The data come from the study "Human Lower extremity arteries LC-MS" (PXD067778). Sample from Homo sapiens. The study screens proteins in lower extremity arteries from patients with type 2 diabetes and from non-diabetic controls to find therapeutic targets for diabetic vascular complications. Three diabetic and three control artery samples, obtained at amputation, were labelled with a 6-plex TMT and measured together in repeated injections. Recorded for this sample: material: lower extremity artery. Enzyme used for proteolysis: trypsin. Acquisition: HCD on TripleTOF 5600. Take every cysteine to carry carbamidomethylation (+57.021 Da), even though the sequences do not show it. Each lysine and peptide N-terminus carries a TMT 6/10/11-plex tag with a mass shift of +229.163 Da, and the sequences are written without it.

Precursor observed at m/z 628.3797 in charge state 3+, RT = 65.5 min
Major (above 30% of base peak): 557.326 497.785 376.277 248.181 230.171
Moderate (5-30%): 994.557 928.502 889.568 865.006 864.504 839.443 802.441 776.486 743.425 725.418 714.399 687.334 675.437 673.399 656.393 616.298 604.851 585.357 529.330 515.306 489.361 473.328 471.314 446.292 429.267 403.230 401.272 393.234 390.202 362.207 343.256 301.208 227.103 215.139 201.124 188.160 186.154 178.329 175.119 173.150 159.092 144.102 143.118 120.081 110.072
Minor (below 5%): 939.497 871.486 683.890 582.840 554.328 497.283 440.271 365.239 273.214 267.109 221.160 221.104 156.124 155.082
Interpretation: YKEDLTWLK
Match confidence: 99%
Mods: only the fixed ones
Theoretical neutral mass: 1882.1173 Da
Error: -0.0 ppm
Bond coverage: 7 of 8
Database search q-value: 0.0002
Source protein: Nebulin (NEB, P20929)
Residues: 7037-7045
Observed mass: 1882.117 Da
Residues the ladder does not order: K2-E3
Matched peaks: 376.28 y1, 489.36 y2, 675.44 y3, 776.49 y4, 889.57 y5, 393.23 b1, 440.27 b3++, 994.56 b4, 497.79 b4++, 554.33 b5++, 604.85 b6++, 365.24 a1, 159.09 immonium W, 230.17 cleaved tag